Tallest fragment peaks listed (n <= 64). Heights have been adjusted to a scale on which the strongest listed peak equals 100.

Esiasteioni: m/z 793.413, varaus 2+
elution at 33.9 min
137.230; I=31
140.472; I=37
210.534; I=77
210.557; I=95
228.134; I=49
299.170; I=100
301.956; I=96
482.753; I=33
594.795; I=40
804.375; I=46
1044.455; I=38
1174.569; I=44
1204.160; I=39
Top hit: INALIQEANSDIER
Estimated confidence: good, 90%
Could also be: none
Intensity explained: 38%; Backbone bonds with an ion: 4 of 13; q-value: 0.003; Source protein: Ricin B lectin domain-containing protein (G6F51_003906, A0A9P7CDP2); Organism: Rhizopus oryzae; Observed mass: 1584.811 Da; Residues the ladder does not order: I1-N2, I5-E7, A8-R14
Fragment assignments:
299.170	b3
228.134	b2
804.375	y7
1174.569	y10
1044.455	y9-NH3

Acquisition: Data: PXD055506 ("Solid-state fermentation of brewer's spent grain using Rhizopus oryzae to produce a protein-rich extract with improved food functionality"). The study's record names Hordeum vulgare and Rhizopus arrhizus. Conditions of this sample: treatment: solid-state fermentation with Rhizopus oryzae. Peptides were generated by digestion with trypsin. The measurements used Q Exactive HF as the mass spectrometer and HCD for fragmentation.